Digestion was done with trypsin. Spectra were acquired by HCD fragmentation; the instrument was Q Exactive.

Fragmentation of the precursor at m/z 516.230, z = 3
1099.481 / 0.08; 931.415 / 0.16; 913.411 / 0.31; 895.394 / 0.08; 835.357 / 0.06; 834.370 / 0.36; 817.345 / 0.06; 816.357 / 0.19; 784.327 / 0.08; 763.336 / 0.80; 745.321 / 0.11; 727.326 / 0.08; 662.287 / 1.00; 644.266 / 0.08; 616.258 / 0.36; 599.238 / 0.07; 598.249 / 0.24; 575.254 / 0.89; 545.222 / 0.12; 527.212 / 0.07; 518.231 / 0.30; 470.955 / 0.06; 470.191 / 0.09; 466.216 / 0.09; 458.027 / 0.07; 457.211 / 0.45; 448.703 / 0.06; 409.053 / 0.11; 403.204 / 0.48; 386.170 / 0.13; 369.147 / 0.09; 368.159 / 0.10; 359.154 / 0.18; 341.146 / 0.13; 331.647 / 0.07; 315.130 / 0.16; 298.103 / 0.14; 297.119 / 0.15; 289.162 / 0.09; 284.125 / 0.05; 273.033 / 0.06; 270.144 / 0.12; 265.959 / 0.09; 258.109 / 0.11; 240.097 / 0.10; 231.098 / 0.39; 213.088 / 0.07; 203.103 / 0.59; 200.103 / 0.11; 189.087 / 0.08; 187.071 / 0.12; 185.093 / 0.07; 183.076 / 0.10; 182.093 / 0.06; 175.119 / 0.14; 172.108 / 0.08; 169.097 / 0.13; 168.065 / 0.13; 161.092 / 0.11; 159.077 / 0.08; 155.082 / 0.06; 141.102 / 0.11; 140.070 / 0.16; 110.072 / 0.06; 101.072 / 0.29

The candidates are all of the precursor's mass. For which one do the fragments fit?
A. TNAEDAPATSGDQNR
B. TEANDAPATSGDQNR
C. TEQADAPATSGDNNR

Answer: C
Count the b and y ions that match: 2 for A, 3 for B and 14 for C.

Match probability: 99%
Assignments: 175.119 y1 | 289.162 y2 | 403.204 y3 | 518.231 y4 | 575.254 y5 | 662.287 y6 | 331.647 y6 2+ | 763.336 y7 | 834.370 y8 | 466.216 y9 2+ | 231.098 b2 | 359.154 b3 | 545.222 b5 | 616.258 b6 | 745.321 y7-H2O | 816.357 y8-H2O | 817.345 y8-NH3 | 913.411 y9-H2O | 457.211 y9-H2O 2+ | 1099.481 y11-H2O | 213.088 b2-H2O | 341.146 b3-H2O | 527.212 b5-H2O | 598.249 b6-H2O | 203.103 a2 | 141.102 int AP-CO | 159.077 int AD-CO | 161.092 int TS-CO | 169.097 int AP | 172.108 int QA-CO | 187.071 int AD | 189.087 int TS | 200.103 int QA | 240.097 int EQ-H2O | 258.109 int EQ | 270.144 int PAT | 284.125 int DAP | 315.130 int QAD | 386.170 int QADA | 101.072 immonium Q